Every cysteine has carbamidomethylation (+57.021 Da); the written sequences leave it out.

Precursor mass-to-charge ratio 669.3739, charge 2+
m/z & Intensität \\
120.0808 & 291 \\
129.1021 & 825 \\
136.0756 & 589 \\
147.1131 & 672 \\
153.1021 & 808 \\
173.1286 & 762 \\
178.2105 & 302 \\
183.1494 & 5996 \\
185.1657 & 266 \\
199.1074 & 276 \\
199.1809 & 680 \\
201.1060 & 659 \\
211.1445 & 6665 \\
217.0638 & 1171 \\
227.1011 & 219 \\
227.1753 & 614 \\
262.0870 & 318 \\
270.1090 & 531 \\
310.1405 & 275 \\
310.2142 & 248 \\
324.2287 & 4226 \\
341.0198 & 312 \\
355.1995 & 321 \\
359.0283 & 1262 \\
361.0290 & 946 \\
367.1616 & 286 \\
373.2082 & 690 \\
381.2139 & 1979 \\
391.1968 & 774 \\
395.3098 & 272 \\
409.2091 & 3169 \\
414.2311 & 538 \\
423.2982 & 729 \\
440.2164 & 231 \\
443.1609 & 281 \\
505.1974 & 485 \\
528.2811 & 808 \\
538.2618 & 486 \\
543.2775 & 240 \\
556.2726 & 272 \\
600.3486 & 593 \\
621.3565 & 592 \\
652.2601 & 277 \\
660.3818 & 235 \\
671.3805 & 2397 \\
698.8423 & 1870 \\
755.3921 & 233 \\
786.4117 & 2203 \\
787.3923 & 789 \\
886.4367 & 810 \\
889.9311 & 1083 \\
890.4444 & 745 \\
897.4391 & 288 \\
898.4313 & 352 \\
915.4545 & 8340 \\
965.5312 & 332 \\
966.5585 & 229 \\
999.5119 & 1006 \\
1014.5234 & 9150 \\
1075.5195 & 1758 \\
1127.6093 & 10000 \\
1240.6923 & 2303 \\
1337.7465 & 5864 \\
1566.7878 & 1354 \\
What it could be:
1) PLLVEDAARPEK | 99%
Mods: none; Elemental formula: C59H100N16O19; Calculated mass: 1336.7351 Da; Matched intensity: 68%; Bond coverage: 9 of 11; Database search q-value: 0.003; Order not shown by the fragments: A8-R9, P10-E11
Matched peaks:
mz,ion
129.10,y1-H2O
147.11,y1
183.15,a2
199.11,int. PE-CO
199.18,int. LL-CO
211.14,b2
227.10,int. PE
227.18,int. LL
324.23,b3
355.20,y3-H2O
373.21,y3
423.30,b4
600.35,y5
671.38,y6
786.41,y7
897.44,y8-H2O
898.43,y8-NH3
915.45,y8
1014.52,y9
1127.61,y10
1240.69,y11
1337.75,p

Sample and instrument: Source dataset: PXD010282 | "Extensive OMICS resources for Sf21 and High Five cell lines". The study's record names Spodoptera frugiperda and Trichoplusia ni. The sample: strain: High Five; material: cells; extract: tryptic peptides, high pH reversed-phase prefractionated; method: MaxQuant Andromeda peak list, HCD FTMS. Protease for the digest: trypsin. Charge deconvolution was applied to those fragments whose charge was readable.